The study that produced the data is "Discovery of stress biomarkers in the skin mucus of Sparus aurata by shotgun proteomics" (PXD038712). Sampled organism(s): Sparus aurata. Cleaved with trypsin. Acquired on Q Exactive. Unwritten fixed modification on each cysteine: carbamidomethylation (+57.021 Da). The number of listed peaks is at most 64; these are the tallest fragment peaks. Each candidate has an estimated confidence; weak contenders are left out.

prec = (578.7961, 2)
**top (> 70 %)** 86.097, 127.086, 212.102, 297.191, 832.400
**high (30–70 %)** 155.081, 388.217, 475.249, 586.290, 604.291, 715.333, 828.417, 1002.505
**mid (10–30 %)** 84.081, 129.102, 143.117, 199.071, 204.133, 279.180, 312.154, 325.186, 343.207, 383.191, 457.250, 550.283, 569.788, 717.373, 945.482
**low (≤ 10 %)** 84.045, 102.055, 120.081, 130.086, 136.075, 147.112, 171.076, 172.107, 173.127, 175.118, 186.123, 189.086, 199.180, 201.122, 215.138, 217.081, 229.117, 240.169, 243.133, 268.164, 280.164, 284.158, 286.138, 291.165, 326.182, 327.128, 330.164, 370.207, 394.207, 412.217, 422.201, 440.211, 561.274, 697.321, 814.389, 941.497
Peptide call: GPGIDIESPSGK (0.99)
Modifications: none
Chemical formula: C49H81N13O19
Precursor error: +0.4 ppm
Share of listed intensity explained: 75%
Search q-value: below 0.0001
Protein match: AHNAK nucleoprotein (AHNAK, A0A671VWS5)
Organism: Sparus aurata
Precursor neutral mass: 1155.578 Da
Explained peaks: Imm-E-H2O at 84.045, Imm-K-NH3 at 84.081, Imm-L/I at 86.097, Imm-E at 102.055, a2 at 127.086, y1-H2O at 129.102, y1-NH3 at 130.086, y1 at 147.112, b2 at 155.081, y2-H2O at 186.123, internal-ID-CO at 201.122, y2 at 204.133, b3 at 212.102, internal-IE-CO at 215.138, internal-ID at 229.117, internal-IE at 243.133, internal-PGI at 268.164, internal-GID at 286.138, y3 at 291.165, a4 at 297.191, b4 at 325.186, y4-H2O at 370.207, internal-PGID at 383.191, y4 at 388.217, a5 at 412.217, b5-H2O at 422.201, b5 at 440.211, y5 at 475.249, y11++ at 550.283, precursor-H2O++ at 569.788, y6 at 604.291, y7 at 717.373, y8-H2O at 814.389, y8 at 832.400, y9 at 945.482, y10 at 1002.505
Further peaks fit a co-eluting peptide: ESILEENPAR [z=2] - y1 at 175.118, b2 at 217.081, b3 at 330.164, y3 at 343.207, y4 at 457.250, y5 at 586.290, y6 at 715.333, y7 at 828.417, y8 at 941.497